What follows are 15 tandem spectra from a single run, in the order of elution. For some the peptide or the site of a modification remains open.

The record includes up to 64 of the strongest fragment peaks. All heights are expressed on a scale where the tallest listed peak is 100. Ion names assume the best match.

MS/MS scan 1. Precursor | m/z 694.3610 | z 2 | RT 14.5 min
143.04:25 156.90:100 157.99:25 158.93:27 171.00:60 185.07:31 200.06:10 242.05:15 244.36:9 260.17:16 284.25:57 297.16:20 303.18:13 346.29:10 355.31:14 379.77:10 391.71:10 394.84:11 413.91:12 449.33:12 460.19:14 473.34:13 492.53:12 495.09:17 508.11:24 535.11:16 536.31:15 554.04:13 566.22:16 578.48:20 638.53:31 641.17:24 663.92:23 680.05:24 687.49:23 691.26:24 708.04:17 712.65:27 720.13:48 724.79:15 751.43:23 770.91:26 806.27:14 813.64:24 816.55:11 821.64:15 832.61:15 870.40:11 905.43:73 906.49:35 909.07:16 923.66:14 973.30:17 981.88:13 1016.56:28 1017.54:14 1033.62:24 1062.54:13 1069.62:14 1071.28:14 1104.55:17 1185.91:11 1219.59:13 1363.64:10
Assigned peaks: 720.13 (y7), 905.43 (y9), 1033.62 (y10), 1104.55 (y11), 171.00 (b2), 284.25 (b3), 355.31 (b4), 200.06 (y2-H2O), 143.04 (a2), 906.49 (y9 isotope)
Leading candidate: AVLAQGQSSEQAAK (0.75) / other (0.25)

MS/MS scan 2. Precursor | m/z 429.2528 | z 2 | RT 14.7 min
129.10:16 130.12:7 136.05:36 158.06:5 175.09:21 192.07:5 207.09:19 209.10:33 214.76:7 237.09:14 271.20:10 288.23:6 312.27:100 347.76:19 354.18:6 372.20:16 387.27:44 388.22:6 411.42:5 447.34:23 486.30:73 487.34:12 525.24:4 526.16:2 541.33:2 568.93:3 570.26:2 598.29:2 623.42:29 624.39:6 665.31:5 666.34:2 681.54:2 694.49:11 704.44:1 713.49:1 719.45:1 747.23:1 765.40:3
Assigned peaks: 175.09 (y1), 288.23 (y2), 387.27 (y3), 486.30 (y4), 623.42 (y5), 312.27 (y5++), 694.49 (y6), 347.76 (y6++), 372.20 (b3), 570.26 (b5), 158.06 (y1-NH3), 271.20 (y2-NH3), 354.18 (b3-H2O), 665.31 (b6-H2O), 207.09 (a2), 388.22 (y3 isotope), 487.34 (y4 isotope), 624.39 (y5 isotope), 666.34 (b6-H2O isotope)
Leading candidate: YAHVVLR (0.95)

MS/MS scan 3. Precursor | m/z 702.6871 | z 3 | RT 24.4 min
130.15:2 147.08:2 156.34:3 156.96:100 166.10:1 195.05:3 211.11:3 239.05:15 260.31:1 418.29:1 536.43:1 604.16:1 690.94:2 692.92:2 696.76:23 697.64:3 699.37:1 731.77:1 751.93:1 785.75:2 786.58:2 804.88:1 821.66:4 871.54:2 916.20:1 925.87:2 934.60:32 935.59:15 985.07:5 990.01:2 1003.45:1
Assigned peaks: 821.66 (y17++), 934.60 (y19++), 985.07 (y20++), 239.05 (b2), 871.54 (b18-H2O++), 211.11 (a2), 696.76 (precursor-H2O+++)
Leading candidate: HTPEAGGSGQRQPAGAWASIK (0.90)

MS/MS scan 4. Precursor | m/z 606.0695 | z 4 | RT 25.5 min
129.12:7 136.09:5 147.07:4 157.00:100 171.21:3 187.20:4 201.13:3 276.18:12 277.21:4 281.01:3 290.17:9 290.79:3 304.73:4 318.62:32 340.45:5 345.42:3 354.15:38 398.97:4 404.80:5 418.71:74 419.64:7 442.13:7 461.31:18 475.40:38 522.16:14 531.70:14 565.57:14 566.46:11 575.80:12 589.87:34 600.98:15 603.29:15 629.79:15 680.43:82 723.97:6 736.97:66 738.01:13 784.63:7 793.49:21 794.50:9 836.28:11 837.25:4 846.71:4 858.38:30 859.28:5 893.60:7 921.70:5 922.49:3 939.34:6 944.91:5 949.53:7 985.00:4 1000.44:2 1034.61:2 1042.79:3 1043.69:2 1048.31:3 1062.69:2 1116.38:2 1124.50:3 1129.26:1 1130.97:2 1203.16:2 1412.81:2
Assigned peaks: 565.57 (y11++), 629.79 (y12++), 680.43 (y13++), 736.97 (y14++), 793.49 (y15++), 858.38 (y16++), 893.60 (y17++), 1048.31 (y20++), 442.13 (b4), 290.17 (b5++), 318.62 (b6++), 354.15 (b7++), 836.28 (b8), 418.71 (b8++), 949.53 (b9), 475.40 (b9++), 1062.69 (b10), 531.70 (b10++), 157.00 (y1-H2O), 1034.61 (a10), 837.25 (b8 isotope)
Leading candidate: ARVDHGAEIITQSPSRSSVASPR (0.99)

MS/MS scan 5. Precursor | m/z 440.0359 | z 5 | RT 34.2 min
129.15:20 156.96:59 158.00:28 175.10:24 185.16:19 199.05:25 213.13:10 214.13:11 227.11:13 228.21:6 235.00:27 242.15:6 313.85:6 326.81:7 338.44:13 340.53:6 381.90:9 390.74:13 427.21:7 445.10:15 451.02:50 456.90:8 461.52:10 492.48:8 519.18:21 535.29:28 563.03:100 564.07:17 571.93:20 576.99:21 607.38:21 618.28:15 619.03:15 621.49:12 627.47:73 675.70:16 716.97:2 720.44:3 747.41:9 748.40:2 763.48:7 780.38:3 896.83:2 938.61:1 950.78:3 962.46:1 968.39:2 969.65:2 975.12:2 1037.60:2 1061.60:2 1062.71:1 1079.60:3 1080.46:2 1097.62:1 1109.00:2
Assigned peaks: 175.10 (y1), 235.00 (y3++), 326.81 (y5++), 780.38 (y6), 390.74 (y6++), 1037.60 (y9), 563.03 (y10++), 627.47 (y11++), 675.70 (y12++), 451.02 (y12+++), 242.15 (b2), 747.41 (b7), 156.96 (y1-H2O), 763.48 (y6-NH3), 427.21 (b4-NH3), 214.13 (a2), 748.40 (b7 isotope)
Leading candidate: QIDSFGVVPESGSLKSPHRR (0.99)

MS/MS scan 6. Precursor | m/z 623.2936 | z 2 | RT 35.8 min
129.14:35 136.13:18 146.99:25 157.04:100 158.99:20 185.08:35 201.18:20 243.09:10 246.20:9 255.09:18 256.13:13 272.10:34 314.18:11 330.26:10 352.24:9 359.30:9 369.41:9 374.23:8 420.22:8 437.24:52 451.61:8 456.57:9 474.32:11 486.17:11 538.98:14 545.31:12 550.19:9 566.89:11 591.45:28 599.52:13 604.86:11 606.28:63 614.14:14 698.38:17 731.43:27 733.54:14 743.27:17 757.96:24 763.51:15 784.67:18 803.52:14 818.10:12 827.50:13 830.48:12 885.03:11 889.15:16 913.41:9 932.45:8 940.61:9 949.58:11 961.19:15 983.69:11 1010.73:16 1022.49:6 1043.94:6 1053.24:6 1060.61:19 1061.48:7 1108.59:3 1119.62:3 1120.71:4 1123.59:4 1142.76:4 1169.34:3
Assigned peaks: no assignments
Leading candidate: unassigned

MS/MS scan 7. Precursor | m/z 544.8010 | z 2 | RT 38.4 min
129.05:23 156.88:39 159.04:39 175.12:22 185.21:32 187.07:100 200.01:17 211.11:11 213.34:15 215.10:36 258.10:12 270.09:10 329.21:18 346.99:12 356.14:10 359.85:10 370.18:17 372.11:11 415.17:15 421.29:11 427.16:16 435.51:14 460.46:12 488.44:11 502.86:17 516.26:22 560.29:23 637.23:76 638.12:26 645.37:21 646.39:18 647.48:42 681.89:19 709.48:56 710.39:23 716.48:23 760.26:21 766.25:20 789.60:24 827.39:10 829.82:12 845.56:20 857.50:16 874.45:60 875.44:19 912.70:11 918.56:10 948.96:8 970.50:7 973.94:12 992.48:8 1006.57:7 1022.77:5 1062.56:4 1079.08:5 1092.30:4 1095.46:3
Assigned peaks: 560.29 (y5), 647.48 (y6), 760.26 (y7), 874.45 (y8), 215.10 (b2), 329.21 (b3), 129.05 (y1-H2O), 970.50 (y9-NH3), 187.07 (a2), 875.44 (y8 isotope)
Leading candidate: TLNLSGNELK (0.95)

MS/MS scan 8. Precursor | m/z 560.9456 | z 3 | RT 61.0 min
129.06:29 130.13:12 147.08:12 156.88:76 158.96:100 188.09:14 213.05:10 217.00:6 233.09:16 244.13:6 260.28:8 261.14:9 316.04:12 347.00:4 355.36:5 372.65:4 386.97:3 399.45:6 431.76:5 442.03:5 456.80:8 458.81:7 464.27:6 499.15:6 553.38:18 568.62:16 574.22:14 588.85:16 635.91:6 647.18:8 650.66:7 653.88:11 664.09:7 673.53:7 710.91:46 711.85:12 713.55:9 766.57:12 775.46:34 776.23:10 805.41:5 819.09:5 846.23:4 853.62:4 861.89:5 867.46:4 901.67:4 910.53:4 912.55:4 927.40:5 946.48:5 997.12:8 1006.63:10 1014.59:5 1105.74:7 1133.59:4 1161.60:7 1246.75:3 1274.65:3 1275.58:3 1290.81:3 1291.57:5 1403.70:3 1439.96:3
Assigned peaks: 147.08 (y1), 260.28 (y2), 1006.63 (y9), 1105.74 (y10), 553.38 (y10++), 588.85 (y11++), 710.91 (y13++), 775.46 (y14++), 261.14 (b2), 1274.65 (b12), 129.06 (y1-H2O), 766.57 (y14-H2O++), 233.09 (a2), 1275.58 (b12 isotope)
Leading candidate: MEDEAVLDRGASFLK (0.99)

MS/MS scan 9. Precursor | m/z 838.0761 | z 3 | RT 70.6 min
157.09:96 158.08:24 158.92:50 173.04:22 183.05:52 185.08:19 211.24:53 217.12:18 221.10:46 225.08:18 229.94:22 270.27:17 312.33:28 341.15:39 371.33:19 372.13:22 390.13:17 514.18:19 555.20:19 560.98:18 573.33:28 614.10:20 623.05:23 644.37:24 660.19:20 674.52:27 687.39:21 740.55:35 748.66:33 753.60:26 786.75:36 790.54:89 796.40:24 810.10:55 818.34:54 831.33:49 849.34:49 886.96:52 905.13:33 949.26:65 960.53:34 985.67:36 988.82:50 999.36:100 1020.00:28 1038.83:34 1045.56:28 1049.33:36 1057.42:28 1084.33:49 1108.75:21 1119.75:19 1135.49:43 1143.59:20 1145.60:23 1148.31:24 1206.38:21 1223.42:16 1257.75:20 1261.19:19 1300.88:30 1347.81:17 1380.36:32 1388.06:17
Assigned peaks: 748.66 (y6), 949.26 (y8), 790.54 (y14++), 999.36 (y18++), 1084.33 (y20++), 217.12 (b2), 573.33 (b6), 157.09 (y1-H2O), 687.39 (y12-H2O++), 555.20 (b6-H2O), 1206.38 (y22++ or y10)
Leading candidate: TDEGLGFNVMGGKEQNSPIYISR (0.70) / other (0.30)

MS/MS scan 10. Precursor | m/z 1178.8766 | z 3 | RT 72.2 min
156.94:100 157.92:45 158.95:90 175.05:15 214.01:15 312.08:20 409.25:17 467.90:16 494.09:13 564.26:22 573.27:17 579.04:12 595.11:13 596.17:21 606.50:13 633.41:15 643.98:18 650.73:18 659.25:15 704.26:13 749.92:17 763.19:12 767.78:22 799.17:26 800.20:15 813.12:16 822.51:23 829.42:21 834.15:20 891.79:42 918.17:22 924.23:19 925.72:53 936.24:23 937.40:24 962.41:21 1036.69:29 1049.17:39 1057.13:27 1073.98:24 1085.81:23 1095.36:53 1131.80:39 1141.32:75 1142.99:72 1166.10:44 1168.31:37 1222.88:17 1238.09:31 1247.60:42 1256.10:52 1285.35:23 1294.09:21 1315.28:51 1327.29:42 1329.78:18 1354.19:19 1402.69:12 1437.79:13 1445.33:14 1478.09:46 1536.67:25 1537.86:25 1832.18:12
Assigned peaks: no assignments
Leading candidate: unidentified

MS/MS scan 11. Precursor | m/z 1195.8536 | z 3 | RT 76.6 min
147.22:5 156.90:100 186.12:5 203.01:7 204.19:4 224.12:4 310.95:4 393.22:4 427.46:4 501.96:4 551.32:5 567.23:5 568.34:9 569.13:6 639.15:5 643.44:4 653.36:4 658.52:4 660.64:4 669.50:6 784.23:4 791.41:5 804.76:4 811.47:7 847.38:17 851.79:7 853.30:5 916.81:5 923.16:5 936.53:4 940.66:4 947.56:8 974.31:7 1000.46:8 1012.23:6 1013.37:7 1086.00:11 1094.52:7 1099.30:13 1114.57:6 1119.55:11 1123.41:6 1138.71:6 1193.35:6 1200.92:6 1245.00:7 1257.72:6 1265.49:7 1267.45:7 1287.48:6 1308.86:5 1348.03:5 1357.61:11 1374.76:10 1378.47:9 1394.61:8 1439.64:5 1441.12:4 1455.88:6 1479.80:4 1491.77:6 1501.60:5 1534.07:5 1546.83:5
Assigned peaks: no assignments
Leading candidate: unidentified

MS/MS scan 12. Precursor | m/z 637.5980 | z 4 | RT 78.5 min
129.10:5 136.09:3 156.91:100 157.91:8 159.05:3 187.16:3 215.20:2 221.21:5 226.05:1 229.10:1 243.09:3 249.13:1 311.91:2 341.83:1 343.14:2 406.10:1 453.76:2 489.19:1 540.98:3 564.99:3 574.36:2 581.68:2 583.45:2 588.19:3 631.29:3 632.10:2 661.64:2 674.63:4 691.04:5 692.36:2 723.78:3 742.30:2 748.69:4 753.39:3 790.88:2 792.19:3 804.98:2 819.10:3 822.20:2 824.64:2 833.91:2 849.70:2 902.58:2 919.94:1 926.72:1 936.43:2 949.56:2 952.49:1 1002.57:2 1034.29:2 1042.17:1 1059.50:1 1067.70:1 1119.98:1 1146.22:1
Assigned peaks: no assignments
Leading candidate: no peptide assigned

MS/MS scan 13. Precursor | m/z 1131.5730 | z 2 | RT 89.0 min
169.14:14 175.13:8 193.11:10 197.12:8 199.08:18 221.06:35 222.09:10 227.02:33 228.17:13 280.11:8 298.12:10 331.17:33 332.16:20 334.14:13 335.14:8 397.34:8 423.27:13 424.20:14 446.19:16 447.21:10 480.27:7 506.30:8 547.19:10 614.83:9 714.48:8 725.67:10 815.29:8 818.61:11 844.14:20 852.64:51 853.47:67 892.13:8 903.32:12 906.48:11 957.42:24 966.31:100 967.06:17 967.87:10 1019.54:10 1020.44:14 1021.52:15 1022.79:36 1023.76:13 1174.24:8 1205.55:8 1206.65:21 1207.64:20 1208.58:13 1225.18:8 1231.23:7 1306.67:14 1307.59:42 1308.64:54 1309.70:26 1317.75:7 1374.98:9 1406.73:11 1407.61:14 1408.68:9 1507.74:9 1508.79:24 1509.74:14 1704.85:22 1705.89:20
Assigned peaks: no assignments
Leading candidate: unknown

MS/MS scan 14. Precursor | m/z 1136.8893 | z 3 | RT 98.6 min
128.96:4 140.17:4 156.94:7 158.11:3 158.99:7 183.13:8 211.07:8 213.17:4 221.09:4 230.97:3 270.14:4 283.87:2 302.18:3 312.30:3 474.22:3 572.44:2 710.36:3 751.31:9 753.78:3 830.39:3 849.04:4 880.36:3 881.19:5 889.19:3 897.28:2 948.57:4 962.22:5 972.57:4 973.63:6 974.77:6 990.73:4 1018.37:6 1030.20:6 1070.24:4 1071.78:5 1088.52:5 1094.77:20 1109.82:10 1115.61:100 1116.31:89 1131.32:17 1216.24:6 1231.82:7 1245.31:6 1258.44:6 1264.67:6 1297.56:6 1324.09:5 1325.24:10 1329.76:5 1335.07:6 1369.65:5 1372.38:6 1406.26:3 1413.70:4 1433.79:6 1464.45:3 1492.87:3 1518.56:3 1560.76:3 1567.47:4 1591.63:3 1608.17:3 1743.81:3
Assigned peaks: no assignments
Leading candidate: none found

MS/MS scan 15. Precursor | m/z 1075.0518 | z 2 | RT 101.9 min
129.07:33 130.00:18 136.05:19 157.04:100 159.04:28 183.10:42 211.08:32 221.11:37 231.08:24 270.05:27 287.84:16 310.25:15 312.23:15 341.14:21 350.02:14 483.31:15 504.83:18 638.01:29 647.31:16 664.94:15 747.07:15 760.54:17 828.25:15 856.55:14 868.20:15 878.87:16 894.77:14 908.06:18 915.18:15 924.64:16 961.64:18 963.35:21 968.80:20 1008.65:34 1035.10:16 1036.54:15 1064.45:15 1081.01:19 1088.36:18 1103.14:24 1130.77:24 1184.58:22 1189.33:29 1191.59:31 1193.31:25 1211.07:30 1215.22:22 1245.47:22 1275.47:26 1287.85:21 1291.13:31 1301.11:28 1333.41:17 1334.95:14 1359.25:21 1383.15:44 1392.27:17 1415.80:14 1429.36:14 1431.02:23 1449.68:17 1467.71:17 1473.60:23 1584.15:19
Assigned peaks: no assignments
Leading candidate: no confident match

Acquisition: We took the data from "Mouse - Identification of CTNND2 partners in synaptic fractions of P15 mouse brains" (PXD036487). The specimen is from Mus musculus. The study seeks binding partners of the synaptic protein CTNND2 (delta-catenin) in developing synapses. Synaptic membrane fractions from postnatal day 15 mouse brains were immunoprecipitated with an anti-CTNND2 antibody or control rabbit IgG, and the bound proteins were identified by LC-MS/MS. Experimental condition: strain: Swiss; material: brain synaptic membrane fraction; time: postnatal day 15. The protein sample was treated with trypsin for digestion. The fragmentation method was HCD, and the measurements were made on Orbitrap Fusion. Fragments were measured at unit resolution, so match them within 0.5 m/z.